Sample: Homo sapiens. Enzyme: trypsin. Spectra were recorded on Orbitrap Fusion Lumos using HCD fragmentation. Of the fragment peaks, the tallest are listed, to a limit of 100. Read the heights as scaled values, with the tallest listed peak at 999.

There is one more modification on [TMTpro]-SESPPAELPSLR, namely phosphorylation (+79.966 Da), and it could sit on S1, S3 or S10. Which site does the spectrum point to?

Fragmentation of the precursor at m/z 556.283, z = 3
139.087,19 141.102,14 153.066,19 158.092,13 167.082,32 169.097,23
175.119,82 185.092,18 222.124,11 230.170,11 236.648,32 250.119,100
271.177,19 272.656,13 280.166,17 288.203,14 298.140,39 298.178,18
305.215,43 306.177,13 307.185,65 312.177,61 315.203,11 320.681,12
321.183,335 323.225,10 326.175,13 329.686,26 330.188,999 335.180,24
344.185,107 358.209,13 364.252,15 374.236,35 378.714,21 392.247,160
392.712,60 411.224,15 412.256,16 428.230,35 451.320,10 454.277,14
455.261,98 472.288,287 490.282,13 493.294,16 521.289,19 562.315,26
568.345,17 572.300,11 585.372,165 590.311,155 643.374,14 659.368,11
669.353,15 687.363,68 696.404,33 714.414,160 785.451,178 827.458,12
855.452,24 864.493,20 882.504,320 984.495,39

The assignment to S3 agrees with b1 at 392.247 and b2 at 521.289, while the assignment to S1 does not. Evidence: y4 at 472.288, y7 at 785.451 and y8 at 882.504. Fits S3. Does not fit S10. The site is S3: [TMTpro]-SES[Phospho]PPAELPSLR.

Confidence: high, 99%
Annotation:
- internal-PA-CO, 141.102
- y1-NH3, 158.092
- internal-PS-H2O, 167.082
- internal-PA, 169.097
- y1, 175.119
- internal-PS, 185.092
- y4++, 236.648
- y2-NH3, 271.177
- internal-LPS-H2O, 280.166
- y2, 288.203
- internal-PAE, 298.140
- internal-LPS, 298.178
- cleaved tag, 305.215
- y3-NH3, 358.209
- a1, 364.252
- b1, 392.247
- internal-PAEL, 411.224
- y4-H2O, 454.277
- y4-NH3, 455.261
- y4, 472.288
- y9++, 490.282
- a2, 493.294
- b2, 521.289
- y5-NH3, 568.345
- y5, 585.372
- b3-H3PO4, 590.311
- b4-H3PO4, 687.363
- y6-H2O, 696.404
- y6, 714.414
- y7, 785.451
- b6-H3PO4, 855.452
- y8-H2O, 864.493
- y8, 882.504
- b7-H3PO4, 984.495